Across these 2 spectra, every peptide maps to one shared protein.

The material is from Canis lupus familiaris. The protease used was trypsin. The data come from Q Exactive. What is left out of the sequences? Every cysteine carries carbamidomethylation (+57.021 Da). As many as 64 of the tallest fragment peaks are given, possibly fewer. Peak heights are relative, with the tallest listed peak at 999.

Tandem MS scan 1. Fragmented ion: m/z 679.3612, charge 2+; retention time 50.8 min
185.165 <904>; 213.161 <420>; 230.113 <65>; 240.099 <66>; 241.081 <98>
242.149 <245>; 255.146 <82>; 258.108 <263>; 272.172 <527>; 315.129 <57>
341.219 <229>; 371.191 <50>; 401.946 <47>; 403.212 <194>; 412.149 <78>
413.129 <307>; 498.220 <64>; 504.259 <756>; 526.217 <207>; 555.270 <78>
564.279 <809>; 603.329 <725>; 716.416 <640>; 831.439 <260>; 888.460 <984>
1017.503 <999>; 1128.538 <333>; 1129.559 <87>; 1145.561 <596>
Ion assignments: 272.172 [y2], 403.212 [y3], 504.259 [y4], 603.329 [y5], 716.416 [y6], 831.439 [y7], 888.460 [y8], 1017.503 [y9], 1145.561 [y10], 213.161 [b2], 341.219 [b3], 255.146 [y2-NH3], 1128.538 [y10-NH3], 564.279 [y10-H2O²⁺], 185.165 [a2], 230.113 [QE-CO internal], 240.099 [QE-H2O internal], 242.149 [LQ internal], 258.108 [QE internal], 315.129 [QEG internal], 371.191 [LQE internal]
ID: VLQEGDIVTMPR (firm)

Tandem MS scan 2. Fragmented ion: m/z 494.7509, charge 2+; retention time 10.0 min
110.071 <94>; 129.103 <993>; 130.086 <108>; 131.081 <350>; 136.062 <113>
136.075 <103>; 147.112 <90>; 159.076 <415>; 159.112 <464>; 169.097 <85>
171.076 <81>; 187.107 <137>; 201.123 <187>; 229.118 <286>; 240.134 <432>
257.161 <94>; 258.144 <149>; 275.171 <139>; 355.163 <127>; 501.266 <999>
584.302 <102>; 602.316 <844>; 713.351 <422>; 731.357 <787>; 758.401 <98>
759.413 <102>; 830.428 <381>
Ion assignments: 147.112 [y1], 275.171 [y2], 501.266 [y4], 602.316 [y5], 731.357 [y6], 830.428 [y7], 159.076 [b2], 258.144 [b3], 129.103 [y1-H2O], 130.086 [y1-NH3], 257.161 [y2-H2O], 584.302 [y5-H2O], 713.351 [y6-H2O], 240.134 [b3-H2O], 131.081 [a2], 159.112 [SV-CO internal], 169.097 [SV-H2O internal], 187.107 [SV internal], 201.123 [VE-CO internal], 229.118 [VE internal], 355.163 [PEQ internal]
ID: ASVETPEQK (firm)

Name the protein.
Glutathione hydrolase (GGT1, A0A8P0P4U8).

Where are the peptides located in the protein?
VLQEGDIVTMPR (336-347), ASVETPEQK (436-444).

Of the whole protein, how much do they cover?
Covered residues: 21/704 (3%).